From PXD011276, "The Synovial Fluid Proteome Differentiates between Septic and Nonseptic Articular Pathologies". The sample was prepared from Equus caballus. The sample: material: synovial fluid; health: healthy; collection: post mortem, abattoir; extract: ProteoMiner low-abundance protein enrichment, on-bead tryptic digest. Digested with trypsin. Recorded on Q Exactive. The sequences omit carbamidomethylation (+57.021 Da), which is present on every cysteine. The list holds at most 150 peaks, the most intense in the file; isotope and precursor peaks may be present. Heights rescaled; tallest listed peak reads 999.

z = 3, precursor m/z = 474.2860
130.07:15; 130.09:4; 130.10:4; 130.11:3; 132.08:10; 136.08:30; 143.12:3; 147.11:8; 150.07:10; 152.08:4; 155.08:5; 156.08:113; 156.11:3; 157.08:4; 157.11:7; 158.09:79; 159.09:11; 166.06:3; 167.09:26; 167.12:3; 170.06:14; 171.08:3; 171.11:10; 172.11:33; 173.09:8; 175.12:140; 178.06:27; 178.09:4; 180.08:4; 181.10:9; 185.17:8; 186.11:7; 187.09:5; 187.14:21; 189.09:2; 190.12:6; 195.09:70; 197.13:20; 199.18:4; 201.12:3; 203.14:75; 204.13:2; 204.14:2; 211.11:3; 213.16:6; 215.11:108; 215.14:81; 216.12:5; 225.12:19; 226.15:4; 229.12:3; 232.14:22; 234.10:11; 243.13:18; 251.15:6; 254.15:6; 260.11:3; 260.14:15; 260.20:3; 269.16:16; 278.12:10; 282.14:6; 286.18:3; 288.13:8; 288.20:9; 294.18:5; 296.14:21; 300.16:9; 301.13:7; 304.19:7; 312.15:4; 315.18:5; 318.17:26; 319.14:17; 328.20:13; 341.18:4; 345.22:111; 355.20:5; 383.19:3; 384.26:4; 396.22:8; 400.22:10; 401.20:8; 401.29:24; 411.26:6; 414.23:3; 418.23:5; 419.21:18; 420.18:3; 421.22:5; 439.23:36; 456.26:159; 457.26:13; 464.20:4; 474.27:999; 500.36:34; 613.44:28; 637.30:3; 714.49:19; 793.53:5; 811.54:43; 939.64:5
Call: GHTWKPTLVILR (0.99)
Chemical formula: C67H109N19O15 | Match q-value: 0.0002 | Taxon: Equus caballus | Precursor neutral mass: 1419.836 Da | Order taken from the database: G1-H2
Assigned peaks:
175.12  y1
158.09  y1-NH3
195.09  b2
811.54  y7
500.36  y4
613.44  y5
167.09  a2
401.29  y3
296.14  b3
714.49  y6
159.09  W immonium
278.12  b3-H2O
288.20  y2
157.11  y1-H2O
411.26  int. PTLV
793.53  y7-H2O
939.64  y8
464.20  b4-H2O
384.26  y3-NH3